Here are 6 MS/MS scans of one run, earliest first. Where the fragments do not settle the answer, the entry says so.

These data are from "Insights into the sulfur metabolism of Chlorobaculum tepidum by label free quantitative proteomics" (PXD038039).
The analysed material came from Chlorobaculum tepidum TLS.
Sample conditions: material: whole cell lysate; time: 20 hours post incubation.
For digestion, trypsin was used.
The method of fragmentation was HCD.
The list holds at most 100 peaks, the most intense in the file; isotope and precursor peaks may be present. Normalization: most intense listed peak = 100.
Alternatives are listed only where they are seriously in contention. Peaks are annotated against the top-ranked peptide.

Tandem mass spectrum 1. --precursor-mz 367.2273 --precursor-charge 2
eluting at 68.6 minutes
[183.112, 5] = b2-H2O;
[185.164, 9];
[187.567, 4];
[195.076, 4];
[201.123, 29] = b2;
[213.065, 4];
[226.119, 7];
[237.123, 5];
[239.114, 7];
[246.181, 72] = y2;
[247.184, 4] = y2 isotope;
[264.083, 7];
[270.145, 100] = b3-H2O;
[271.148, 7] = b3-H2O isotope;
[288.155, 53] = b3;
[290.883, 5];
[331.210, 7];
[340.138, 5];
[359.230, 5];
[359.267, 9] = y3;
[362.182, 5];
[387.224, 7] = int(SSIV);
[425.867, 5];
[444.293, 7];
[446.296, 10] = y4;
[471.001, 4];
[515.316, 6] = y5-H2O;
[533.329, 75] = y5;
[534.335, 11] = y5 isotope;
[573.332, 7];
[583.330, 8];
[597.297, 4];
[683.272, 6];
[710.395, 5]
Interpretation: SISSIVK
Confidence: very likely
Next best: nothing close
Matched intensity: 77%
From protein: Molybdenum-pterin-binding protein (CT1765, Q8KBM1)
Precursor neutral mass: 732.440 Da
Residues whose order the peaks leave open: S1-I2, V6-K7

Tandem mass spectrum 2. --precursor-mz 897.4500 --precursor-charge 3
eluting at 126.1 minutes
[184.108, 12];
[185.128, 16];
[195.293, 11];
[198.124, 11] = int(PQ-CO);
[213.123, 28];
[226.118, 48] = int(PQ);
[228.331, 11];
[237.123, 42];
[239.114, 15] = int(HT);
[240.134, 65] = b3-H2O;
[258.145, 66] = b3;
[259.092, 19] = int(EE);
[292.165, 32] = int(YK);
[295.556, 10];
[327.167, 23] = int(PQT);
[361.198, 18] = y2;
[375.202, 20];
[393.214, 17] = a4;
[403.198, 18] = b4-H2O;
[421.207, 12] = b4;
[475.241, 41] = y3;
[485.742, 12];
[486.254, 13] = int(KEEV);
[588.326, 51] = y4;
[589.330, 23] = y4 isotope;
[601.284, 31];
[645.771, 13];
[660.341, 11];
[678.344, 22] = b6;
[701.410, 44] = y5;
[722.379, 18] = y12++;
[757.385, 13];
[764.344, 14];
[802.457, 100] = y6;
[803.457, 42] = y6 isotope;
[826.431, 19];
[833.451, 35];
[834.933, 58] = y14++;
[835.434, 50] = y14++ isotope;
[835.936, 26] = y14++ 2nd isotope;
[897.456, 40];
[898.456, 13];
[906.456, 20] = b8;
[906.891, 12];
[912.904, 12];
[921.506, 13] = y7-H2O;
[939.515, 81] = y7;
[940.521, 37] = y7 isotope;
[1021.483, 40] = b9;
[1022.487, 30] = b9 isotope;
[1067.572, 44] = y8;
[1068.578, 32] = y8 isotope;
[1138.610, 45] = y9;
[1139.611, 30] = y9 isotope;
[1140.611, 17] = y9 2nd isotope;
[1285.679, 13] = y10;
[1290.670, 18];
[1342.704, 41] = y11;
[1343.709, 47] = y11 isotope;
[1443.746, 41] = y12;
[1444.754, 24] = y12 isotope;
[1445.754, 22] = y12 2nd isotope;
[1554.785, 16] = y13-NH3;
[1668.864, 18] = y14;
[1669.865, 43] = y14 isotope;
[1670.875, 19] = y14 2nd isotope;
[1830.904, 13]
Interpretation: GVTYKEEVDPQTGFAQHTIINWR selected as M+1
Confidence: near certain
Next best: nothing close
Matched intensity: 79%
From protein: DNA-directed RNA polymerase subunit beta' (rpoC, Q8KG14)
Precursor neutral mass: 2689.328 Da (M+1 peak)
Residues whose order the peaks leave open: G1-T3, K5-E6, E7-V8, P10-Q11, W22-R23

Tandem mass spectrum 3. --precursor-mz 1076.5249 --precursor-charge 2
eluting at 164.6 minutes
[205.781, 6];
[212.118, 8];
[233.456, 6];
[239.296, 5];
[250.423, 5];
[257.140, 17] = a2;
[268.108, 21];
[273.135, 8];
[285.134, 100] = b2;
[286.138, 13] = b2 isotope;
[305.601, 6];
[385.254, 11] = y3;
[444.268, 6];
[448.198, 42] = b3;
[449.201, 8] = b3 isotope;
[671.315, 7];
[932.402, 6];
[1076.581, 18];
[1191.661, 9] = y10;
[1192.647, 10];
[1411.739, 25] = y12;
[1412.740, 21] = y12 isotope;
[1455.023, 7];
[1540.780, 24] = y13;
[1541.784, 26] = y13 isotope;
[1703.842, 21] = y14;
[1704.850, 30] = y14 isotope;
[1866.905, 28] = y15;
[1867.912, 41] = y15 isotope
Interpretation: FHYYEGYSMTQIVFPIR selected as M+1
Confidence: very likely
Next best: nothing close
Matched intensity: 78%
From protein: Purine nucleoside phosphorylase (deoD, Q8KBH2)
Precursor neutral mass: 2151.035 Da (M+1 peak)
Residues whose order the peaks leave open: F1-H2, G6-Y7, S8-F14, P15-R17

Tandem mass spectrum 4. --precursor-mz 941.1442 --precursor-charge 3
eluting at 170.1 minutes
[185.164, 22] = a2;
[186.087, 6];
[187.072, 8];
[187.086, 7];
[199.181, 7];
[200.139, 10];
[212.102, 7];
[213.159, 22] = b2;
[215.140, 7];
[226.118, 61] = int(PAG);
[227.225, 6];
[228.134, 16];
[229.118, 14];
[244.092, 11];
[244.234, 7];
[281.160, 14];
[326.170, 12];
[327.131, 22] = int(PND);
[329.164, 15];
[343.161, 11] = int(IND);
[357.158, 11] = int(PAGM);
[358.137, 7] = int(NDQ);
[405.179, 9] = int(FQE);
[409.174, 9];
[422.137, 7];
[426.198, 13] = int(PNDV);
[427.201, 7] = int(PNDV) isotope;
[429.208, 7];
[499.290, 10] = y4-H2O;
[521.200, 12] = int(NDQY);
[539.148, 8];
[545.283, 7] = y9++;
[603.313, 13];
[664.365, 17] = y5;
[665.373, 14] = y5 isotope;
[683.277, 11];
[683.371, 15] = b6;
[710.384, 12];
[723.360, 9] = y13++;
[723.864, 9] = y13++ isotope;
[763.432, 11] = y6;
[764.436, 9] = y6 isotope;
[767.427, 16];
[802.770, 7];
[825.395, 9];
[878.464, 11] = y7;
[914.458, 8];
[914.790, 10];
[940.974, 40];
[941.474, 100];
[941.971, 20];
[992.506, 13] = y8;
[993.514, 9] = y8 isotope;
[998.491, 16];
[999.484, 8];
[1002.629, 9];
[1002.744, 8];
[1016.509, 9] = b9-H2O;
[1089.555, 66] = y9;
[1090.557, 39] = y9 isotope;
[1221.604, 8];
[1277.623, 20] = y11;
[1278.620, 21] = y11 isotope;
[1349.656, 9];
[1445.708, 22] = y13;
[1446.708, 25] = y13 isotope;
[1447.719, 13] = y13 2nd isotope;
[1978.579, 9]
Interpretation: IVINDQYSTVELPAGMPNDVFQELK selected as M+1
Confidence: very likely
Next best: nothing close
Matched intensity: 53%
From protein: ATP-dependent RNA helicase DeaD (deaD-1, Q8KET5)
Precursor neutral mass: 2820.411 Da (M+1 peak)
Residues whose order the peaks leave open: I1-V2, I3-Q6, Y7-L12, P13-A14, G15-M16, F21-K25

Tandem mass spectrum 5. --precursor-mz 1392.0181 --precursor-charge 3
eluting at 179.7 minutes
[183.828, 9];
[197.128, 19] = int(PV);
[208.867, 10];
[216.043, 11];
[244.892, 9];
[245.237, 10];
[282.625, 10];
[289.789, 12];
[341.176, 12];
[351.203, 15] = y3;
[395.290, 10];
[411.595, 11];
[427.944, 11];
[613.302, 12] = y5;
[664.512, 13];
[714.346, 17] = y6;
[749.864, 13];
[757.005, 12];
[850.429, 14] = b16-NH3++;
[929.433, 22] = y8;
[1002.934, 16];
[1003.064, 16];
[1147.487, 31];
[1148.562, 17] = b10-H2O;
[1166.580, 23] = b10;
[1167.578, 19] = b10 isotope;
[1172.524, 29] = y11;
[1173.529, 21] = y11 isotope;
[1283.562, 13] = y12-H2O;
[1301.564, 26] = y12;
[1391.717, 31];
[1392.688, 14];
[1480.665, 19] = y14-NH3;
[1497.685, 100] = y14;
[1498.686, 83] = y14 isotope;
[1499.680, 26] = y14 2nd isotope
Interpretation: YKEVDLTVSMPVGPVTFAVTDYYVPVEGGETNTFDFGK selected as M+2
Confidence: toss-up
Next best: nothing close
Precursor neutral mass: 4173.032 Da (M+2 peak)

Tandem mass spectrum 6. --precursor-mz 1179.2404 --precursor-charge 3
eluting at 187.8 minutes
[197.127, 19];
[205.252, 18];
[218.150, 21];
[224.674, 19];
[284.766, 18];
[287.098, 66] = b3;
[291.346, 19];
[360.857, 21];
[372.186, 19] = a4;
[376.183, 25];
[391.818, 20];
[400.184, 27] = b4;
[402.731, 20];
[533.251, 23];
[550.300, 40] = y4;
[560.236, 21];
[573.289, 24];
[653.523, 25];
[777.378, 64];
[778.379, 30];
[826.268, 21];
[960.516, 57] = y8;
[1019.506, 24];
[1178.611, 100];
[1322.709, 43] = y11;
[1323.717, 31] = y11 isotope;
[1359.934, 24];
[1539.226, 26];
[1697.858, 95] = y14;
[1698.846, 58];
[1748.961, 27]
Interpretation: NGDIFSAISSGDLLFYHPYDSFKPVVDFIDR selected as M+1
Confidence: toss-up
Next best: nothing close
Precursor neutral mass: 3534.699 Da (M+1 peak)